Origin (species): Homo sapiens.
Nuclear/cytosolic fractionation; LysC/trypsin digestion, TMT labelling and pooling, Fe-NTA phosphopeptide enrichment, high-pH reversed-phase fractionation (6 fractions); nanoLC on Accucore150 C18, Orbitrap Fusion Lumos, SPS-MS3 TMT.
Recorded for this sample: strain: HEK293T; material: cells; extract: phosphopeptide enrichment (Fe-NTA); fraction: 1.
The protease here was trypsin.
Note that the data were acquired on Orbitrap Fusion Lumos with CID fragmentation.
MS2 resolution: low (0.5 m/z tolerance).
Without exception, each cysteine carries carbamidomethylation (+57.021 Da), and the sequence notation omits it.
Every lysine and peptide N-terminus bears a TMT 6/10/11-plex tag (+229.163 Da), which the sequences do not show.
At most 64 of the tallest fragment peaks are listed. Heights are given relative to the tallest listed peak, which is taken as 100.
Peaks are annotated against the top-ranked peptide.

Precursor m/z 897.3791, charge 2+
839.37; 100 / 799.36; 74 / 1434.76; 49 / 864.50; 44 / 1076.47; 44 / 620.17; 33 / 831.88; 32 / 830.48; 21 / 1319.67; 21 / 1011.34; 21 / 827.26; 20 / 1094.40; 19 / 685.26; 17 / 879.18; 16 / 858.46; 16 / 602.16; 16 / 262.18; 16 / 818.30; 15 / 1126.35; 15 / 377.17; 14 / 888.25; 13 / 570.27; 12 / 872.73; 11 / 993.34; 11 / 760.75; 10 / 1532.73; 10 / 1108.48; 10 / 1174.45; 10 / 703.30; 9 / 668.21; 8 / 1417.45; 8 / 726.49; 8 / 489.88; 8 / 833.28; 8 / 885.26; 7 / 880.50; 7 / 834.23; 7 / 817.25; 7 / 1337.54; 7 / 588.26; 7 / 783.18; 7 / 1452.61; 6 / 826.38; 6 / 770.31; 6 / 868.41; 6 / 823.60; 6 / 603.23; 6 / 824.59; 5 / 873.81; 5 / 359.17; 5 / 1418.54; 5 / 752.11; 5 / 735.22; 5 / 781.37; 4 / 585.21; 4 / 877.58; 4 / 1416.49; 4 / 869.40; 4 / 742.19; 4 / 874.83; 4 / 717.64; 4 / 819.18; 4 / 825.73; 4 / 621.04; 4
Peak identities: 1076.47 = b7-H3PO4, 620.17 = y5, 1319.67 = b9-H3PO4, 1011.34 = y8, 685.26 = b4-H3PO4, 879.18 = b5-NH3, 602.16 = y5-H2O, 262.18 = y2, 1126.35 = y9, 377.17 = y3, 888.25 = p-H2O(2+), 570.27 = b3-H3PO4, 993.34 = y8-H2O, 1532.73 = b10, 1174.45 = b7, 668.21 = b3, 1417.45 = b9, 783.18 = b4, 868.41 = a5, 1418.54 = b9+i, 735.22 = y6, 621.04 = y5+i
Hits: {"S(+79.97)RDDLYDQDDSR": 0.99}
Mods: phosphorylation on S1
Calculated monoisotopic mass: 1792.7468 Da
Bond coverage: 6 of 11
Species: Homo sapiens
Precursor neutral mass: 1792.744 Da
Residues the ladder does not order: S1-D3, L5-Y6, Q8-D9, S11-R12